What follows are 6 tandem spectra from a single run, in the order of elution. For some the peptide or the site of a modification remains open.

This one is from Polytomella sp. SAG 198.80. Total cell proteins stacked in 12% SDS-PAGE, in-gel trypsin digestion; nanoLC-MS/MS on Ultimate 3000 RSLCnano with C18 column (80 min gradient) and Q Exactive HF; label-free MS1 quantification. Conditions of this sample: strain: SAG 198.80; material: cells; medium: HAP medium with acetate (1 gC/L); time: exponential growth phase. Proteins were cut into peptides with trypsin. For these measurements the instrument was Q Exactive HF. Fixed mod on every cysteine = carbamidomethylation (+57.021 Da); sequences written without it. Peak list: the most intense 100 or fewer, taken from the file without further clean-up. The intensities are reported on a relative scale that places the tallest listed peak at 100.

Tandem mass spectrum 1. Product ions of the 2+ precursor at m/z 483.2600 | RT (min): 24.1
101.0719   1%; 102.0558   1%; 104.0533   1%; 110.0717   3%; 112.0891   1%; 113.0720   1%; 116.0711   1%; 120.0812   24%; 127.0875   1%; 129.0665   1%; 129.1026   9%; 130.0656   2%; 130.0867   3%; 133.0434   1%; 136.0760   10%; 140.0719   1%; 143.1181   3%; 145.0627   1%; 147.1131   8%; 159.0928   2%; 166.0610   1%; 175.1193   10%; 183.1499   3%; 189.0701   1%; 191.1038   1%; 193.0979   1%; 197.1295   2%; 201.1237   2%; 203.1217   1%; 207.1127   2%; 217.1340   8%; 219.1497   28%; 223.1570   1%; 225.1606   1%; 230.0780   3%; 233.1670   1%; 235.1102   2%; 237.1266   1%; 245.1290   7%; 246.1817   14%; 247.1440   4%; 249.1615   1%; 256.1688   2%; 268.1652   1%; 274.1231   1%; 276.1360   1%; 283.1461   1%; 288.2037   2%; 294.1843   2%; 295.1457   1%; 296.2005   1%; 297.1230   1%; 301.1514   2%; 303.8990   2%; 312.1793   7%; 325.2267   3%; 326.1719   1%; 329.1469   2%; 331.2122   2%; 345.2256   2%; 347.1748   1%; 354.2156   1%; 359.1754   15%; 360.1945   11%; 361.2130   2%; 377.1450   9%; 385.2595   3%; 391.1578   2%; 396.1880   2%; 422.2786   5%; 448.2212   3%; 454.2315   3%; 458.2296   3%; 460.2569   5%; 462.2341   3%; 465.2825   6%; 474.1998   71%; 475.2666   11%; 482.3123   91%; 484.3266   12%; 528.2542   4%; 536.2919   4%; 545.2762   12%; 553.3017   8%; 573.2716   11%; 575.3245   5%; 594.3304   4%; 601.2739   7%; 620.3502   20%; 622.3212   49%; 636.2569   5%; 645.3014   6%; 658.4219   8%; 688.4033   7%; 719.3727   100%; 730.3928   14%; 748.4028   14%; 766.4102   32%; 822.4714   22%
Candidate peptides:
#1 FVPFNDVK, probability 75%
Matched peaks: 120.0812 immonium F | 129.1026 y1-H2O | 130.0867 y1-NH3 | 147.1131 y1 | 219.1497 a2 | 246.1817 y2 | 247.1440 b2 | 329.1469 int NDV | 360.1945 y6++ | 361.2130 y3 | 377.1450 int FND | 458.2296 y4-NH3 | 474.1998 int PFND | 573.2716 int PFNDV | 622.3212 y5 | 719.3727 y6

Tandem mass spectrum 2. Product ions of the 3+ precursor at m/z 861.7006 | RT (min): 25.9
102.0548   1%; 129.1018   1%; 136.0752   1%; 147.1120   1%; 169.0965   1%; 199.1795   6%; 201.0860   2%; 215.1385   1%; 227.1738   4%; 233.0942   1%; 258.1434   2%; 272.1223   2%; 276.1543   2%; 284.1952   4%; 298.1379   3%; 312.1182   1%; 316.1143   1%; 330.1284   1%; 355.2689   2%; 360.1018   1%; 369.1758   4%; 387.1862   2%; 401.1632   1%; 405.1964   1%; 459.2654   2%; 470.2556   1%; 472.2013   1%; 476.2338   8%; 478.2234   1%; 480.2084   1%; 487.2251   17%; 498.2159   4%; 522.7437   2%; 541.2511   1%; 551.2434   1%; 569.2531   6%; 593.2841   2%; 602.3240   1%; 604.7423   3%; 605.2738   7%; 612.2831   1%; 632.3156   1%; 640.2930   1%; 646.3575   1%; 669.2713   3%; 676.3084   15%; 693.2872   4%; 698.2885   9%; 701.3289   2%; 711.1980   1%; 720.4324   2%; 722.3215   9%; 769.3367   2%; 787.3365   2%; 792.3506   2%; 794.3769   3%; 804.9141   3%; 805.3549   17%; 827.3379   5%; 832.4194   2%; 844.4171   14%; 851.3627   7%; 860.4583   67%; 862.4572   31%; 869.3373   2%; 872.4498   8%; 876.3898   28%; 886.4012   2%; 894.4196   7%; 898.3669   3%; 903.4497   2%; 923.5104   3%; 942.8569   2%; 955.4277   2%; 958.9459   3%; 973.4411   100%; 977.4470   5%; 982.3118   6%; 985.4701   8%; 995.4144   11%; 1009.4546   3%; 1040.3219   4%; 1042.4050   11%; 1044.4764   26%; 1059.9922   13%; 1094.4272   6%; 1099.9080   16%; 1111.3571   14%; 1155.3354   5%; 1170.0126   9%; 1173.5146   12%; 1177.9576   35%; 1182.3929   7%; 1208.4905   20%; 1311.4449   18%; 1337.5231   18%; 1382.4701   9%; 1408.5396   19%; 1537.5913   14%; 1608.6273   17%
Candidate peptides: unknown

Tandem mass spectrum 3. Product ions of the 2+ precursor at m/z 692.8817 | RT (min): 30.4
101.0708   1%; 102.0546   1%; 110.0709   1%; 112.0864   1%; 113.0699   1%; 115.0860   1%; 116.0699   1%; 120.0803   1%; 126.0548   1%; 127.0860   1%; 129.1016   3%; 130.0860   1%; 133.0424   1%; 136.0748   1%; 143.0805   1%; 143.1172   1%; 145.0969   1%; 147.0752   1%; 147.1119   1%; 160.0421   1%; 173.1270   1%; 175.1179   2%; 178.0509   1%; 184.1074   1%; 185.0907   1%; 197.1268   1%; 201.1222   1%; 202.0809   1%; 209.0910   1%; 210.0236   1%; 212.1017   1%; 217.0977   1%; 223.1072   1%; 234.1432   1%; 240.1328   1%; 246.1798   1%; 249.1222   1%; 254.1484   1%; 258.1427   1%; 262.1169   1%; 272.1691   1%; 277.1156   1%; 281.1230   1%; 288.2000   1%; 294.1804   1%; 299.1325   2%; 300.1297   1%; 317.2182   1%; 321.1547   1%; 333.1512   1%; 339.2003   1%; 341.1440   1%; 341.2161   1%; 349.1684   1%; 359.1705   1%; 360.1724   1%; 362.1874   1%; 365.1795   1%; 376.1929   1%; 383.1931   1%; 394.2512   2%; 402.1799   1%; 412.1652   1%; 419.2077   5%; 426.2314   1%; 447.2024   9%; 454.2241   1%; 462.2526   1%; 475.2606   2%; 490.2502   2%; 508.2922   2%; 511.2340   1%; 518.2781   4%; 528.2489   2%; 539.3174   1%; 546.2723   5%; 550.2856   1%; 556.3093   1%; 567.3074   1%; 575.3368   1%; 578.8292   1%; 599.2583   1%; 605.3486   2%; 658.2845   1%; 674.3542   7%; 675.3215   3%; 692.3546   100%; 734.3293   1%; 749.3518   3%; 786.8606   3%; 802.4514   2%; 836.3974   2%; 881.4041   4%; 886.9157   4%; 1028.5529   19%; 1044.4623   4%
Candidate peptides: unknown

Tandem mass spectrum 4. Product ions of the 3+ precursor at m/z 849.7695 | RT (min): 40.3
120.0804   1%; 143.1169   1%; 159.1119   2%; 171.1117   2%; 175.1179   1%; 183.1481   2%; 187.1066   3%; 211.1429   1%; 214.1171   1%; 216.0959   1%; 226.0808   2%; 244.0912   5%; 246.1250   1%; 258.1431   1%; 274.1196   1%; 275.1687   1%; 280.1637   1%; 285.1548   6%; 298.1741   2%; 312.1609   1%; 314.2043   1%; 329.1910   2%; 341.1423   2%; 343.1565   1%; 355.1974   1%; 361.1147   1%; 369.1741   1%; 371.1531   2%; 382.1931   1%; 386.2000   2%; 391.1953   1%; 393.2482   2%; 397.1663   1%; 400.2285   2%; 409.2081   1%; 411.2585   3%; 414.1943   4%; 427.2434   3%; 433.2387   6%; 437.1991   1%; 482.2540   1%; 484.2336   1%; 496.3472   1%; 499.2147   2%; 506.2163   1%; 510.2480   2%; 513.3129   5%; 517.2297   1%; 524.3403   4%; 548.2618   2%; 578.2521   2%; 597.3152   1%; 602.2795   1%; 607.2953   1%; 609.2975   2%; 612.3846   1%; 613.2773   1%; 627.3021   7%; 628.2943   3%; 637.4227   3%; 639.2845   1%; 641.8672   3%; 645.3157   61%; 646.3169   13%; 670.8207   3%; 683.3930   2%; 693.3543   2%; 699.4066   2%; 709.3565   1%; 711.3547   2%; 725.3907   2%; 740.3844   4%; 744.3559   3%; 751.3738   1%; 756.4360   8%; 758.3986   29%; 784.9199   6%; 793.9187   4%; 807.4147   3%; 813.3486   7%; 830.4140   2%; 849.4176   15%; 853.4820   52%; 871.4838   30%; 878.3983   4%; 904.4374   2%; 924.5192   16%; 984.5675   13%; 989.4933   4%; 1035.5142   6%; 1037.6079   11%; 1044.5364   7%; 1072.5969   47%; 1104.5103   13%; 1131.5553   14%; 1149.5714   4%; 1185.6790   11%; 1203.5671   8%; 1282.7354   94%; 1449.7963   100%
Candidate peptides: no confident match

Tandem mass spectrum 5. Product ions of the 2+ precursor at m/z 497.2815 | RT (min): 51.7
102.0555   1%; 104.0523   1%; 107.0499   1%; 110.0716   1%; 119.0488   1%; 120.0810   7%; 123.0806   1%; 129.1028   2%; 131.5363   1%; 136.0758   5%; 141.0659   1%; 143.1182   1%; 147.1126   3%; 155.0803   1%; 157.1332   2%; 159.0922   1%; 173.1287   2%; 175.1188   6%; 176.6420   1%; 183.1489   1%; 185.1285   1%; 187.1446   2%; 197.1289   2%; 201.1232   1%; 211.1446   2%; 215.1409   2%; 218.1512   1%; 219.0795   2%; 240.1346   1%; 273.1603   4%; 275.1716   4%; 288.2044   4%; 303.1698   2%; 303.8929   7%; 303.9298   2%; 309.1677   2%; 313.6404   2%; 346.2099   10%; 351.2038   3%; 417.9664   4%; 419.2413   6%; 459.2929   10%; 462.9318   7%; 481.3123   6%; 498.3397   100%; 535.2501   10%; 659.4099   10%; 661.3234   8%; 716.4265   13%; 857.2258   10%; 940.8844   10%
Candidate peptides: unidentified
Seems to contain ions of: TLM(ox)ALDLGSLIAGAK [z=3] - 147.1126 y1 | 215.1409 b2 | 218.1512 y2 | 275.1716 y3 | 346.2099 y4 | 459.2929 y5 | 659.4099 y7 | 661.3234 b6 | 716.4265 y8

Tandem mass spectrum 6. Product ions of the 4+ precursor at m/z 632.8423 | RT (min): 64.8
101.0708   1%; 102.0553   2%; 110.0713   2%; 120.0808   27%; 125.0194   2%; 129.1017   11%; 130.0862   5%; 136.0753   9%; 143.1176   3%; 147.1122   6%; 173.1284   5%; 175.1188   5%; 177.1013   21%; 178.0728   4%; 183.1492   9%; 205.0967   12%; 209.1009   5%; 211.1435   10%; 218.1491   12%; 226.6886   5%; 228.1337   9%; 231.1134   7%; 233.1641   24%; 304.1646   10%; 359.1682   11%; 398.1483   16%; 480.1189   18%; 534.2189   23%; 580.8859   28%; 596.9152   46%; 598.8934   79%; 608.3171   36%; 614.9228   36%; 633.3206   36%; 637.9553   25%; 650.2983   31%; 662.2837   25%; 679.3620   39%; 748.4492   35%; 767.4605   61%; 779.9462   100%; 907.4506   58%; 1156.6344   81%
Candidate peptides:
#1 GFVQFIYDPIKTVIDLAM(ox)KDAK, probability 90%
Intensity explained: 28%
Matched peaks: 101.0708 immonium Q | 120.0808 immonium F | 129.1017 y1-H2O | 130.0862 y1-NH3 | 136.0753 immonium Y | 147.1122 y1 | 177.1013 a2 | 205.0967 b2 | 218.1491 y2 | 304.1646 b3 | 779.9462 y14++ | 907.4506 y8